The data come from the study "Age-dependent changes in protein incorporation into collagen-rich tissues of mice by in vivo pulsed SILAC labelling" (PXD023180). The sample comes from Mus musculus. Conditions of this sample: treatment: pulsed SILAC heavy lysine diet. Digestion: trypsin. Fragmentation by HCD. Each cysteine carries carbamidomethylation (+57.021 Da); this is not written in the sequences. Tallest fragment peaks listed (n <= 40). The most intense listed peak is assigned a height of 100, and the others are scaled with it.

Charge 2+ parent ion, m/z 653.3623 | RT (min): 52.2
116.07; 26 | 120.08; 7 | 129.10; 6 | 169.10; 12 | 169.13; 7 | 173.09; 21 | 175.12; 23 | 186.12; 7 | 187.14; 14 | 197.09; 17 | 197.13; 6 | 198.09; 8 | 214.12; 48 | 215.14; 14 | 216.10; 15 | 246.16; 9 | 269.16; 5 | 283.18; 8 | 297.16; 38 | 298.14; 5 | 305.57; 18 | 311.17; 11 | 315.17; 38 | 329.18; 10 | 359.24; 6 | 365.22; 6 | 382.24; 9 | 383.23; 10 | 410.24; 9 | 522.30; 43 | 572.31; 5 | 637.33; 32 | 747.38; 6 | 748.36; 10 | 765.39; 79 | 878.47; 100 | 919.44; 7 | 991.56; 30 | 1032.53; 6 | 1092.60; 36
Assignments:
175.12 y1
246.16 y2
359.24 y3
522.30 y4
637.33 y5
765.39 y6
878.47 y7
991.56 y8
1092.60 y9
214.12 b2
315.17 b3
747.38 y6-18
748.36 y6-17
197.09 b2-17
297.16 b3-18
298.14 b3-17
410.24 b4-18
186.12 a2
187.14 internal-TL-28
197.13 internal-TL-18
198.09 internal-NT-18
215.14 internal-TL
216.10 internal-NT
311.17 internal-NTL-18
329.18 internal-NTL
ID: VNTLLQDYLAR, 99%
Molecular formula: C58H96N16O18
Error: +0.9 ppm
Bond coverage: 9 of 10
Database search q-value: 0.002
Protein match: Cartilage intermediate layer protein 2 (Cilp2, D3Z7H8)
Residues: 1029-1039
Neutral mass: 1304.710 Da